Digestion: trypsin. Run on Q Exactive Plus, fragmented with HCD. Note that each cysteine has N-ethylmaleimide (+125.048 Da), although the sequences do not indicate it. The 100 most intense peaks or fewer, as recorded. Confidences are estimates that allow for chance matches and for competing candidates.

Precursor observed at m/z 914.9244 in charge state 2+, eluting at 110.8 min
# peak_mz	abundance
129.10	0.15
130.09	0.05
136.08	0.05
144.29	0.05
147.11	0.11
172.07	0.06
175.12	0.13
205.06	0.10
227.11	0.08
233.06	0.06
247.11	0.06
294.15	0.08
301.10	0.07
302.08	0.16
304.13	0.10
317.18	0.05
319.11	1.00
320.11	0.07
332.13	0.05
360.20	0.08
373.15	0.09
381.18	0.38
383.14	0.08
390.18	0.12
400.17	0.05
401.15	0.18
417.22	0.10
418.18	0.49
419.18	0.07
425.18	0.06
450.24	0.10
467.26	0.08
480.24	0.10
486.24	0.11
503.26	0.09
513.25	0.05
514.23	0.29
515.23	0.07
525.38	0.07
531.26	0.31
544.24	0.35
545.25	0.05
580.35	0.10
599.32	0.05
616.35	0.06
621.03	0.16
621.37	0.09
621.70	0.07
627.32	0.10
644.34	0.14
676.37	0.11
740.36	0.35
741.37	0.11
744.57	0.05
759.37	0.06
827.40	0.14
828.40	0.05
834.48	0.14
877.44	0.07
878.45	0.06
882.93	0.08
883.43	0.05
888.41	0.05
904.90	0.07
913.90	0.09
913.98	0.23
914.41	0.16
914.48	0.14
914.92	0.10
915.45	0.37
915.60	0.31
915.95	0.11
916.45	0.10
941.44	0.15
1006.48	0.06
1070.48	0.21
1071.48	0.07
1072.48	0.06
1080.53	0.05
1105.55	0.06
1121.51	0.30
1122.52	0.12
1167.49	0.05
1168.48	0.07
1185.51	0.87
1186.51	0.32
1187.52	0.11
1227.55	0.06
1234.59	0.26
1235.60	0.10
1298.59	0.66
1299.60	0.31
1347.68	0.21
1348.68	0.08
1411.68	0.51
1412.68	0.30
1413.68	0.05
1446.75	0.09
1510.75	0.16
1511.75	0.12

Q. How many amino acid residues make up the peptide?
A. The peptide is 16 residues long.

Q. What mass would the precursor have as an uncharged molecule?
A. 1827.834 Da. Working: subtract the proton mass 1.00728 from the m/z, then multiply by 2.

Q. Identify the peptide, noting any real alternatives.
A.
1. NGM[Oxidation]VLIDENSPVYSM[Oxidation]K (firm, 99%)

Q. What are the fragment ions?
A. 129.10 y1-H2O, 130.09 y1-NH3, 136.08 immonium Y, 147.11 y1, 172.07 b2, 205.06 int(GM[Oxidation]), 247.11 int(M[Oxidation]V), 294.15 y2, 301.10 b3-H2O, 302.08 b3-NH3, 304.13 int(GM[Oxidation]V), 317.18 y3-CH4SO, 319.11 b3, 320.11 b3 M+1, 360.20 int(M[Oxidation]VL), 381.18 y3, 390.18 a4, 400.17 b4-H2O, 401.15 b4-NH3, 417.22 int(GM[Oxidation]VL), 418.18 b4, 419.18 b4 M+1, 467.26 b5-CH4SO, 480.24 y4-CH4SO, 503.26 a5, 513.25 b5-H2O, 514.23 b5-NH3, 515.23 b5-NH3 M+1, 531.26 b5, 544.24 y4, 545.25 y4 M+1, 580.35 b6-CH4SO, 616.35 a6, 627.32 b6-NH3, 644.34 b6, 676.37 y6-CH4SO, 740.36 y6, 741.37 y6 M+1, 759.37 b7, 827.40 y7, 828.40 y7 M+1, 877.44 y8-CH4SO, 878.45 y8-CH4SO M+1, 882.93 p-CH4SO 2+, 883.43 p-CH4SO 2+ M+1, 888.41 b8, 941.44 y8, 1006.48 y9-CH4SO, 1070.48 y9, 1071.48 y9 M+1, 1072.48 y9 M+2, 1121.51 y10-CH4SO, 1122.52 y10-CH4SO M+1, 1167.49 y10-H2O, 1168.48 y10-NH3, 1185.51 y10, 1186.51 y10 M+1, 1187.52 y10 M+2, 1234.59 y11-CH4SO, 1235.60 y11-CH4SO M+1, 1298.59 y11, 1299.60 y11 M+1, 1347.68 y12-CH4SO, 1348.68 y12-CH4SO M+1, 1411.68 y12, 1412.68 y12 M+1, 1413.68 y12 M+2, 1446.75 y13-CH4SO, 1510.75 y13, 1511.75 y13 M+1

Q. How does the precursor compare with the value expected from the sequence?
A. Calc. m/z 914.9264, error -2.2 ppm.

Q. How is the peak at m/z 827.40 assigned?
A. mz=827.40; ion=y7; description=the last 7 residues (SPVYSMK), charge 1+

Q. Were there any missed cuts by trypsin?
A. Missed cleavages: none.